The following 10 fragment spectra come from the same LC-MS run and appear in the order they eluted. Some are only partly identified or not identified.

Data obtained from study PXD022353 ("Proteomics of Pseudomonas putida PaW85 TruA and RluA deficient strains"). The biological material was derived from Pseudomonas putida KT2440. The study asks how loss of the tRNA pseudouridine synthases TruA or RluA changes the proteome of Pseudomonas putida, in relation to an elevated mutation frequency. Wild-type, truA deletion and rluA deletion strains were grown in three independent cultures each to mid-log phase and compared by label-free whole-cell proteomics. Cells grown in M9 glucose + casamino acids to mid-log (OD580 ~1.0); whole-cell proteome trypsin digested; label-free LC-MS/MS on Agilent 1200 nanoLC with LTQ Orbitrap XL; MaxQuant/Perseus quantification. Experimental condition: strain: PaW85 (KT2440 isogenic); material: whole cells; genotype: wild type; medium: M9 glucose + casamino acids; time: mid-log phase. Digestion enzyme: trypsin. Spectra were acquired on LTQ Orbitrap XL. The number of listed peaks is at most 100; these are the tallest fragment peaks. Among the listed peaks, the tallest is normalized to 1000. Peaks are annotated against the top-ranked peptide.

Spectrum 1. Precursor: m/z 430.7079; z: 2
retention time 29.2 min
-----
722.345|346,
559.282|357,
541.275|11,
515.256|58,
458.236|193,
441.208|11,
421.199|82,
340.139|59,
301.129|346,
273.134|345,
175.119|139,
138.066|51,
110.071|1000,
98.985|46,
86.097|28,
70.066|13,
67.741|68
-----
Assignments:
110.07 H immonium
559.28 y5
722.35 y6
301.13 b2
273.13 a2
458.24 y4
175.12 y1
421.20 precursor-H2O(2+)
70.07 P immonium
541.28 y5-H2O
441.21 y4-NH3
ID: HYTPGER with an M+1 precursor
Confidence: near certain, 98%

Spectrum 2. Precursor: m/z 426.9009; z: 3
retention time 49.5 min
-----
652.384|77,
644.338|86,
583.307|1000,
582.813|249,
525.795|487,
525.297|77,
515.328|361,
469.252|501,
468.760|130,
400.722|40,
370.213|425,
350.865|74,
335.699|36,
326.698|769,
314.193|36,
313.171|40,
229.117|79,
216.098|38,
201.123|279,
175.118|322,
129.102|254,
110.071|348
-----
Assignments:
583.31 y10(2+)
469.25 y8(2+)
525.80 y9(2+)
110.07 H immonium
175.12 y1
201.12 a2
644.34 y6
229.12 b2
350.87 y9(3+)
313.17 y8(3+)
400.72 y7(2+)
ID: IDIHRPAQ(deam)TAR
Confidence: very likely, 90%

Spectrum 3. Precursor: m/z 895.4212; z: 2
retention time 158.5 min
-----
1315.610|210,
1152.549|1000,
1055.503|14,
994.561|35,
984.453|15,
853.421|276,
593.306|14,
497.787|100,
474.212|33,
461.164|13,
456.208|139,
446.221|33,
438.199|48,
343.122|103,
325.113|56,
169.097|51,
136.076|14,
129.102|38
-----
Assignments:
1152.55 y10
853.42 y7
1315.61 y11
456.21 b5-H2O
343.12 b4-H2O
169.10 PA internal
446.22 a5
474.21 b5
984.45 y8
136.08 Y immonium
593.31 y5
1055.50 y9
ID: DGSTLYPAMPYPSYAR with an M+1 precursor
Confidence: very likely, 90%

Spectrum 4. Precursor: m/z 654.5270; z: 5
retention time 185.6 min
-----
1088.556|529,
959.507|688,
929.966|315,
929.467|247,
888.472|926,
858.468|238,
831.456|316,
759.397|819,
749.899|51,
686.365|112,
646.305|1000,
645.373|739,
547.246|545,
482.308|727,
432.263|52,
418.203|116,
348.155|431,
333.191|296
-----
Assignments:
759.40 y6
547.25 y4
1088.56 y9
858.47 y7
418.20 y3
686.37 b6
ID: KVEISESGDSSFIKGDQMELTQ(deam)VLVENER
Confidence: long shot, 35%
Other candidates: KVEISESGDSSFIKGDQMELTQVLVENER with an M+1 precursor, long shot, 30%; KVEIAESGDSSFIKGDQM(ox)ELTQVLVENER with an M+1 precursor, long shot, 25%

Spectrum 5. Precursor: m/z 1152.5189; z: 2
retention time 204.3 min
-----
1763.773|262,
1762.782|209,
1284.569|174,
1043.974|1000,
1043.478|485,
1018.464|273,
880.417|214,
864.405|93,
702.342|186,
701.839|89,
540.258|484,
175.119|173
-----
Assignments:
1043.97 y17(2+) M+1
1043.48 y17(2+)
540.26 y4
1018.46 y8
1763.77 b15 M+1
880.42 y14(2+)
1762.78 b15
702.34 y11(2+) M+1
1284.57 b11
175.12 y1
701.84 y11(2+)
ID: TDNPDELDRLDSLYDYMAR with an M+2 precursor
Confidence: very likely, 90%

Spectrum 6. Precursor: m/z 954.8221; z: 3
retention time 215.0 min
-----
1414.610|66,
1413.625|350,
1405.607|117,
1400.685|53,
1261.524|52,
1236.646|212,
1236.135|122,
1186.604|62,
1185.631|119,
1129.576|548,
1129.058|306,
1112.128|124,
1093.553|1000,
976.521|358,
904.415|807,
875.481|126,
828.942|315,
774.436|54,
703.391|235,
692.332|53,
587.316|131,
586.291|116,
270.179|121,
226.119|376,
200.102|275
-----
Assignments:
1093.55 y21(2+)
226.12 b3-H2O
976.52 y9
1129.06 y22(2+)
703.39 y6
1236.65 y24(2+) M+1
587.32 b6-H2O
875.48 y8
1236.14 y24(2+)
1185.63 y23(2+)
774.44 y7
692.33 b14-NH3(2+)
1400.69 b14
ID: ATAFTLAPQGFSHAEAATLTTAGLTAWR with an M+1 precursor
Confidence: very likely, 90%

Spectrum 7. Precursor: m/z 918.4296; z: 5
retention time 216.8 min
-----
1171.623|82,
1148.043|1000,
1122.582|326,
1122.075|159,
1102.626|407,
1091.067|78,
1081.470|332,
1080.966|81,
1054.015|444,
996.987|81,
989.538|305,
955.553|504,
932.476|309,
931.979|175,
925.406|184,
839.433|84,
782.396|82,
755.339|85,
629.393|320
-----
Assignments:
1148.04 y20(2+)
1054.02 y18(2+)
1081.47 b18-NH3(2+)
629.39 y6
932.48 y16(2+) M+1
925.41 b15(2+)
931.98 y16(2+)
755.34 b13-NH3(2+)
782.40 y13(2+)
1080.97 b18-H2O(2+)
ID: QAFEEAIHTHAYQYC(cam)IESLGMDEGEIFNMYHEIPSVAKK with an M+2 precursor
Confidence: toss-up, 60%
Other candidates: something else, toss-up, 40%

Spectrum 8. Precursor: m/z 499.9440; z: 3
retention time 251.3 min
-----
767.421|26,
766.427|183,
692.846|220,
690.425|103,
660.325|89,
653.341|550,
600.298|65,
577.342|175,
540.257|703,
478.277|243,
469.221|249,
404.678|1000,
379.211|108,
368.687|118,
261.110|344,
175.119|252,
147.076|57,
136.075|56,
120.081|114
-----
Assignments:
540.26 y4
653.34 y5
175.12 y1
469.22 y3
766.43 y6
600.30 b7-H2O
147.08 a2
136.08 Y immonium
ID: SSSVGLSLLLAYMR with an M+1 precursor
Confidence: very likely, 90%

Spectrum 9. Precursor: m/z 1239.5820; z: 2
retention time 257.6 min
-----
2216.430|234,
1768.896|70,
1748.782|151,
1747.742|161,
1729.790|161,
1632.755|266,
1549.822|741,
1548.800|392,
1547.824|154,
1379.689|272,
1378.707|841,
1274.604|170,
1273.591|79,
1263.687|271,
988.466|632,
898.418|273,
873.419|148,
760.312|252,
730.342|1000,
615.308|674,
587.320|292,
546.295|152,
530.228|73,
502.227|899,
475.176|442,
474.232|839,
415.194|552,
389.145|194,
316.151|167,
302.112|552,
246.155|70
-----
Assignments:
1379.69 y14
1747.74 b18
546.30 y5
246.16 y2
ID: VSGDGDYAYGIDGGGTVYLANSVAR with an M+1 precursor
Confidence: toss-up, 60%
Other candidates: something else, toss-up, 40%

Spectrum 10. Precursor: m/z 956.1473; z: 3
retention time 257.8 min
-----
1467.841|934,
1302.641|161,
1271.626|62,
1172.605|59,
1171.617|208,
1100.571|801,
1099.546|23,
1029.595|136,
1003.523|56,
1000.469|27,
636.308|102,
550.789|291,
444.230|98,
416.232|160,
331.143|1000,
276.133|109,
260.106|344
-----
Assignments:
1100.57 y10
550.79 y10(2+)
1171.62 y11
276.13 b2
1003.52 y9
1000.47 b9
1099.55 b10
ID: FQPQGDVVEVIGNYM(ox)APGMEIDVALR with an M+2 precursor
Confidence: toss-up, 55%
Other candidates: something else, toss-up, 45%